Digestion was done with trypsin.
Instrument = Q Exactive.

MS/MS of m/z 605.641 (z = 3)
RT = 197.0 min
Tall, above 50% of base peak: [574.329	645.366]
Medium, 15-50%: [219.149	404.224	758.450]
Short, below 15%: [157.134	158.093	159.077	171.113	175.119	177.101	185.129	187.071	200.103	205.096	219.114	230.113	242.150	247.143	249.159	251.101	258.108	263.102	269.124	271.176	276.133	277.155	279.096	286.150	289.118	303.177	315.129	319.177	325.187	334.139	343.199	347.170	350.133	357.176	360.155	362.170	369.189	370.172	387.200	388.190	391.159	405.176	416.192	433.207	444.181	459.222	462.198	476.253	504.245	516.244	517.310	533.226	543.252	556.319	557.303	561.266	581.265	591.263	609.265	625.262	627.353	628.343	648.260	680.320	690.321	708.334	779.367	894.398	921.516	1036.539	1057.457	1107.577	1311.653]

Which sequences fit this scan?
VFDAAGFADYLAGLTQR [firm]

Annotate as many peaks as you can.
157.134 internal LA-28; 158.093 y1-17; 159.077 internal DA-28; 171.113 internal GL; 175.119 y1; 177.101 internal GF-28; 185.129 internal LA; 187.071 internal DA; 200.103 internal AAG; 205.096 internal GF; 219.114 internal FA; 219.149 a2; 230.113 internal TQ; 242.150 internal LAG; 247.143 b2; 249.159 internal YL-28; 251.101 internal DY-28; 258.108 internal DAA; 263.102 internal FD; 276.133 internal AGF; 277.155 internal YL; 279.096 internal DY; 286.150 y2-17; 303.177 y2; 315.129 internal DAAG; 325.187 internal LTQ-18; 334.139 internal FDA; 343.199 internal LTQ; 347.170 internal AAGF; 350.133 internal ADY; 362.170 b3; 387.200 y3-17; 391.159 internal GFAD; 404.224 y3; 405.176 internal FDAA; 433.207 b4; 476.253 a5; 504.245 b5; 517.310 y4; 543.252 b6-18; 556.319 y5-18; 557.303 y5-17; 561.266 b6; 574.329 y5; 627.353 y6-18; 628.343 y6-17; 645.366 y6; 690.321 b7-18; 708.334 b7; 758.450 y7; 779.367 b8; 894.398 b9; 921.516 y8; 1036.539 y9; 1057.457 b10; 1107.577 y10

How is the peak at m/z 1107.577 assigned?
The identity of the m/z 1107.577 peak is y10: the last 10 residues (ADYLAGLTQR), charge 1+.